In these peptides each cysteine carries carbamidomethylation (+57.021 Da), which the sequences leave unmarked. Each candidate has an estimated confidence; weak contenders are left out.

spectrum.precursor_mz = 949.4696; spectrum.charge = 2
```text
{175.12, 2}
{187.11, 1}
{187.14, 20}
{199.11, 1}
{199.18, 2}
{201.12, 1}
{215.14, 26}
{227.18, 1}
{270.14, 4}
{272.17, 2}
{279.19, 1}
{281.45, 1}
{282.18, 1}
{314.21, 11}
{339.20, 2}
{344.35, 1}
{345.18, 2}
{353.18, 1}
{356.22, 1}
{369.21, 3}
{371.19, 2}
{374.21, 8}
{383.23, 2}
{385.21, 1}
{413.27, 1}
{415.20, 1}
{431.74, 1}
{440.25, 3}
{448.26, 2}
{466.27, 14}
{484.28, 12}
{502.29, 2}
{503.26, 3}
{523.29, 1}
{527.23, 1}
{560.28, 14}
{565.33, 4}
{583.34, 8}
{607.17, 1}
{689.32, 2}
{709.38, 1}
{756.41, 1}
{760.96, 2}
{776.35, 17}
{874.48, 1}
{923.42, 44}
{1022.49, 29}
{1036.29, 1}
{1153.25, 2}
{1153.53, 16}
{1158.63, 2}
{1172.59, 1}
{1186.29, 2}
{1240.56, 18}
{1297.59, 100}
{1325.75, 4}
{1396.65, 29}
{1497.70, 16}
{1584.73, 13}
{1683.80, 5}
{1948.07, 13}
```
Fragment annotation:
175.12: y1
374.21: y3
503.26: y4
560.28: y5
689.32: y6
776.35: y7
923.42: y8
1022.49: y9
1153.53: y10
1240.56: y11
1297.59: y12
1396.65: y13
1497.70: y14
1584.73: y15
1683.80: y16
215.14: b2
314.21: b3
502.29: b5
383.23: b4-H2O
484.28: b5-H2O
583.34: b6-H2O
187.14: a2
187.11: VS internal
201.12: TV internal
345.18: STVG internal
Top candidate: TLVSTVGSMVFSEGEAQR (confidence 0.99)
PTMs: none
Molecular formula: C80H132N22O29S
Mass error: -0.3 ppm
Matched intensity: 82%
Bond coverage: 15 of 17
Protein: Ribosome-binding protein 1 (Rrbp1, Q99PL5)
Taxon: Mus musculus
Residues the ladder does not order: T1-L2, A16-Q17

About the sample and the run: organism=Mus musculus. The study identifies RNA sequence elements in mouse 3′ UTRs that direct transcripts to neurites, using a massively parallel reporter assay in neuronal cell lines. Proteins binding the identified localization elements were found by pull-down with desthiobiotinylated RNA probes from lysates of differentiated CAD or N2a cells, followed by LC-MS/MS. Sample details: material: RNA pull-down eluate from differentiated neuronal cell lysate; extract: desthiobiotinylated RNA affinity purification. The enzyme used for digestion was trypsin. Data were collected on Q Exactive HF. Fragment peaks have been charge-reduced to 1+ wherever their charge could be determined.